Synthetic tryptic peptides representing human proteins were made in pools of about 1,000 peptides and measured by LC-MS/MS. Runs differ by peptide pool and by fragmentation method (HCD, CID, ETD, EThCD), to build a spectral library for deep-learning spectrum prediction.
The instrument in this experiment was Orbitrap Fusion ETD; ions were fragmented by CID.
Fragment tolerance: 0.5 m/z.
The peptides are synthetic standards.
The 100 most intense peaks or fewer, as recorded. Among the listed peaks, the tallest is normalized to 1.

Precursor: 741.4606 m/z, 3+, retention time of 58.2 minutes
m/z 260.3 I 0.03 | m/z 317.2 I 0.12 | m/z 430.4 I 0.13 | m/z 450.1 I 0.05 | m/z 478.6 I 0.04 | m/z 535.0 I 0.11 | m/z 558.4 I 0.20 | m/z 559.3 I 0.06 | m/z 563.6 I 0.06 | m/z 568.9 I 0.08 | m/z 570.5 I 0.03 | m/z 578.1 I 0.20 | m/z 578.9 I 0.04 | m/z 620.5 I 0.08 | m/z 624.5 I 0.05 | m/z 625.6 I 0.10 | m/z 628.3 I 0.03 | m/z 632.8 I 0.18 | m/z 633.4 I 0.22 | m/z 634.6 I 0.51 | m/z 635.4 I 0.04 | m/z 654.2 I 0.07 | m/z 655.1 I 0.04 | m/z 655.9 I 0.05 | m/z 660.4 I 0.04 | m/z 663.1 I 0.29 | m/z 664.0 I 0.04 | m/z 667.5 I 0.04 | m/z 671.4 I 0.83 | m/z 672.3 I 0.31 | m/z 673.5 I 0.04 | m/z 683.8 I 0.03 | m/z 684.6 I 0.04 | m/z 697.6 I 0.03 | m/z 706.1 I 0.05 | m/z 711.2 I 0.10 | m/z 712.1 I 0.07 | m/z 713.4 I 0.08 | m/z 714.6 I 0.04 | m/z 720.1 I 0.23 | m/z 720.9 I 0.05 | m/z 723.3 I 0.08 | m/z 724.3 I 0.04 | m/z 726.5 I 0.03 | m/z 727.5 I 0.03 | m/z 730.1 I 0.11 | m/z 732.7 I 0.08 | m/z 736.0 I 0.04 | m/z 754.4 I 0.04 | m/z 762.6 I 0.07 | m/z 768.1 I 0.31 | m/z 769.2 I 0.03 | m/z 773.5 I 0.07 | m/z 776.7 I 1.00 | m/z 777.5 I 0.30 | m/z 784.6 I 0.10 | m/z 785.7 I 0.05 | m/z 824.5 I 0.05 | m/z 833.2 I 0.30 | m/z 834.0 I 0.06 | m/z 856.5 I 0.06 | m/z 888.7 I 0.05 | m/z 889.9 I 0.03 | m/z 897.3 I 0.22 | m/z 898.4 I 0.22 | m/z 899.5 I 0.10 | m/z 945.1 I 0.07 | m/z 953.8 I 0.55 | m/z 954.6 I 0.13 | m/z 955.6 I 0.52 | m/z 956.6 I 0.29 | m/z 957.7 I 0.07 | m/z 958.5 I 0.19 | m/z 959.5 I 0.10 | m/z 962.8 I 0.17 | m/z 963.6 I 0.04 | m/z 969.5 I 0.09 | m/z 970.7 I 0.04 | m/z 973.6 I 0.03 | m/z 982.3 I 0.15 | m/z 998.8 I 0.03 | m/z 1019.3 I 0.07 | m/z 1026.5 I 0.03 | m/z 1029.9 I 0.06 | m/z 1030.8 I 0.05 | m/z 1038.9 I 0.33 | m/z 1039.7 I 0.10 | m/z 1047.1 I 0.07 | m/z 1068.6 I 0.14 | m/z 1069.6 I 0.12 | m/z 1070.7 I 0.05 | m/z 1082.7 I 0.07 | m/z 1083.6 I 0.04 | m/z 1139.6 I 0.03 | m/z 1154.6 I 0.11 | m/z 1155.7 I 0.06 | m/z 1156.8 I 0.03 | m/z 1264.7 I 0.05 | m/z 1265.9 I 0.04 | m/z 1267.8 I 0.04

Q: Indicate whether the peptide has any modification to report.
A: No, none to report.

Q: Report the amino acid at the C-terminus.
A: K = lysine.

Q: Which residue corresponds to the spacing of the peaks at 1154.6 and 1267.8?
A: The gap is 113.2, which matches leucine or isoleucine (L/I), residue mass 113.1.

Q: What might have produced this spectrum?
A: GKLPPGPTPLPVIGNILQIGIK
Probability correct: 99%

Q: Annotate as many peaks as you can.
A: 776.7 b16 2+ | 671.4 y6 | 953.8 b19 2+ | 955.6 y9 | 634.6 b13 2+ | 1038.9 b21 2+ | 672.3 y6 isotope | 833.2 b17 2+ | 956.6 y9 isotope | 663.1 b14 2+ | 720.1 b15 2+ | 898.4 y8 | 897.3 b18 2+ | 578.1 b12 2+ | 558.4 y5 | 958.5 b10 | 632.8 y12 2+ | 962.8 y19 2+ | 982.3 b20 2+ | 1068.6 y10 | 430.4 y4 | 317.2 y3 | 1154.6 b12 | 535.0 y10 2+ | 959.5 b10 isotope | 899.5 y8 isotope | 784.6 y7 | 625.6 b13-H2O 2+ | 568.9 b12-H2O 2+ | 559.3 y5 isotope | 1155.7 b12 isotope | 1264.7 y12 | 785.7 y7 isotope | 1265.9 y12 isotope | 1267.8 b13 | 260.3 y2

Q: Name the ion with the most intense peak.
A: The peak at m/z 776.7 belongs to b16 2+, i.e. the first 16 residues (GKLPPGPTPLPVIGNI), charge 2+.